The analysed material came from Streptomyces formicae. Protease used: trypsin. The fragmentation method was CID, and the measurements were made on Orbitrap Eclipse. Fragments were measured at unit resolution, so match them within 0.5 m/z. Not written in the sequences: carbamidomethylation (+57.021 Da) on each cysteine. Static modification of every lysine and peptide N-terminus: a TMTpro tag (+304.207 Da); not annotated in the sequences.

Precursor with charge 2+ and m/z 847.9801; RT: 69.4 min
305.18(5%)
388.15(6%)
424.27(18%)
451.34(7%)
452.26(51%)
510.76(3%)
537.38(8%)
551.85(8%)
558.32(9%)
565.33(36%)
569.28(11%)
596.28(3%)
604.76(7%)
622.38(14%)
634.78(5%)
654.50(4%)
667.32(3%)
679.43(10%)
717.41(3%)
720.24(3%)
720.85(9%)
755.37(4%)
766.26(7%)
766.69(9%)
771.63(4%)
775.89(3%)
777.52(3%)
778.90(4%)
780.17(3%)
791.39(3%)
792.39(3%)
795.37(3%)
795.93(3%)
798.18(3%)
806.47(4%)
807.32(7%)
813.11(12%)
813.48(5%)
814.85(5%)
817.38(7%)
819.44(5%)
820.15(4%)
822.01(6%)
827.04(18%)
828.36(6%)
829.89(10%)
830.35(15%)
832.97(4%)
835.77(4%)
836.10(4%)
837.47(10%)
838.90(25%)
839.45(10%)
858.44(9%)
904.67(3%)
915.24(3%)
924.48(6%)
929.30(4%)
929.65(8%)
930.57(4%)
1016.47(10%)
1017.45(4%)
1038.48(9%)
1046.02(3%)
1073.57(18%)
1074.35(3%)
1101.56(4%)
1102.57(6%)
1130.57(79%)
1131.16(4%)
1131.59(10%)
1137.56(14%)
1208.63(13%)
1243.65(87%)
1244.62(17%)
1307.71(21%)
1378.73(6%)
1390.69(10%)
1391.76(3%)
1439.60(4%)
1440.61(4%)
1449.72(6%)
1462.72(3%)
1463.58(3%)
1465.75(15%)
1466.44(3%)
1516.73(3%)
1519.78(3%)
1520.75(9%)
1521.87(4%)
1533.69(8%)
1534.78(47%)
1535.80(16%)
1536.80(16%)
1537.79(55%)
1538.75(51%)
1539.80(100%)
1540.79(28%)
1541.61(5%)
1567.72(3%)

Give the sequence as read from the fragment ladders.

A neutral mass of 1693.946 Da follows from the precursor at m/z 847.9801 with charge 2+.

With water plus a proton (19.018) as the starting point, the y ladder from the C-terminus reads:
y? 388.15: +369.13 = a gap, left open
y? 558.32: +170.17 = a gap (could be A + V, or G + L/I, in either order)
y? 858.44: +300.12 = a gap (could be H + Y, or N + W, in either order)
y? 1016.47: +158.03 = a gap (could be A + S, or G + T, in either order)
y? 1073.57: +57.10 = G
y? 1130.57: +57.00 = G
y? 1243.65: +113.08 = L/I
From the final y ion to the whole peptide (MH+): 451.30 = F with the terminal +304.21

Take a proton (1.007) as the start and read the b series from the N-terminus:
b1 452.26: +451.25 = F with the terminal +304.21
b2 565.33: +113.07 = L/I
b3 622.38: +57.05 = G
b4 679.43: +57.05 = G
b6 837.47: +158.04 = a gap (could be A + S, or G + T, in either order)
b7 924.48: +87.01 = S
b8 1038.48: +114.00 = N
b9 1137.56: +99.08 = V
b10 1208.63: +71.07 = A
b11 1307.71: +99.08 = V
b12 1378.73: +71.02 = A
b13 1449.72: +70.99 = A
b14 1520.75: +71.03 = A
The last b ion falls 156.19 short of MH+ minus water, which corresponds to R

The steps fix FLGG[158.04]SNVAVAAAR, where a mass stands for residues that they leave open. Each L may be isoleucine.

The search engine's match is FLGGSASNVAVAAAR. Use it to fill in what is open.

SA weighs 158.069, for the gap of 158.04.
Its calculated mass is 1693.944 Da, and the precursor gives 1693.946.

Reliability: 99%
Fragment matches:
m/z 1243.65: y14
m/z 1130.57: y13
m/z 452.26: b1
m/z 565.33: b2
m/z 838.90: parent-18^2+
m/z 1307.71: b11
m/z 1073.57: y12
m/z 424.27: a1
m/z 1244.62: y14 isotope
m/z 622.38: b3
m/z 1137.56: b9
m/z 1208.63: b10
m/z 679.43: b4
m/z 1016.47: y11
m/z 837.47: b6
m/z 558.32: y6
m/z 858.44: y9
m/z 1520.75: b14
m/z 1038.48: b8
m/z 1378.73: b12
m/z 924.48: b7
m/z 388.15: y4
m/z 1449.72: b13
m/z 819.44: b6-18
m/z 1521.87: b14 isotope
m/z 1017.45: y11 isotope